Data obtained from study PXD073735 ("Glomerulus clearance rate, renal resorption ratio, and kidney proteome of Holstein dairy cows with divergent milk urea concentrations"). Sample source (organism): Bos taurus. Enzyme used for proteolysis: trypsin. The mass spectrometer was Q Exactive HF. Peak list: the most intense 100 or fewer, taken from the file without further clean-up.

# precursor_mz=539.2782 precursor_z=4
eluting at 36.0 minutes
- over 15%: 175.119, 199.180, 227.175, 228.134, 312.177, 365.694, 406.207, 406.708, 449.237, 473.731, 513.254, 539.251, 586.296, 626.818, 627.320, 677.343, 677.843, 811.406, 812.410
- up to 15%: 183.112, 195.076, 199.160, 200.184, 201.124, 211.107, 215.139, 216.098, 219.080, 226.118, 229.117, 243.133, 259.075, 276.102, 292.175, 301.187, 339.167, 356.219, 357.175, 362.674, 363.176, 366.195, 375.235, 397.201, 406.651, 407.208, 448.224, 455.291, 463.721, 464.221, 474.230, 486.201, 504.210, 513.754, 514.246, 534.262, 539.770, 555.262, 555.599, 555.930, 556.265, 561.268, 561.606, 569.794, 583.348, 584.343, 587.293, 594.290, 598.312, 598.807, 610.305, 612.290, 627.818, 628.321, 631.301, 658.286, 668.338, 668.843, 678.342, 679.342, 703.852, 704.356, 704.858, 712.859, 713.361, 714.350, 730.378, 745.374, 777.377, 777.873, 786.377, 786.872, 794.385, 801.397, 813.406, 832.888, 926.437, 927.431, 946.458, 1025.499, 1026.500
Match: LLEVQM(+15.99)ATGGIVDPQHHHR
Match confidence: very strong
Mods: oxidation on M6 | Precursor mass error: +1.7 ppm | Matched intensity: 77% | Cleavages seen: 17 of 18 | Organism: Bos taurus
Ions assigned: 175.119 (y1+), 312.177 (y2+), 449.237 (y3+), 586.296 (y4+), 714.350 (y5+), 811.406 (y6+), 406.207 (y6++), 926.437 (y7+), 463.721 (y7++), 1025.499 (y8+), 513.254 (y8++), 569.794 (y9++), 598.312 (y10++), 626.818 (y11++), 677.343 (y12++), 712.859 (y13++), 786.377 (y14++), 227.175 (b2+), 356.219 (b3+), 455.291 (b4+), 583.348 (b5+), 730.378 (b6+), 794.385 (y6-NH3+), 668.338 (y12-H2O++), 703.852 (y13-H2O++), 777.377 (y14-H2O++), 713.361 (b6-NH3+), 199.180 (a2+), 201.124 (internal-EV-CO), 211.107 (internal-EV-H2O), 215.139 (internal-LE-CO), 216.098 (internal-TGG), 219.080 (internal-M(+15.99)A), 226.118 (internal-PQ), 228.134 (internal-VQ), 229.117 (internal-EV), 243.133 (internal-LE), 276.102 (internal-QM(+15.99)), 339.167 (internal-EVQ-H2O), 357.175 (internal-EVQ), 363.176 (internal-PQH), 504.210 (internal-EVQM(+15.99)), 200.184 (a2+ M+1), 406.708 (y6++ M+1), 407.208 (y6++ M+2), 464.221 (y7++ M+1), 513.754 (y8++ M+1), 627.320 (y11++ M+1), 627.818 (y11++ M+2), 628.321 (y11++ M+3), 668.843 (y12-H2O++ M+1), 677.843 (y12++ M+1), 678.342 (y12++ M+2), 704.356 (y13-H2O++ M+1), 704.858 (y13-H2O++ M+2), 777.873 (y14-H2O++ M+1), 786.872 (y14++ M+1), 812.410 (y6+ M+1), 813.406 (y6+ M+2), 1026.500 (y8+ M+1)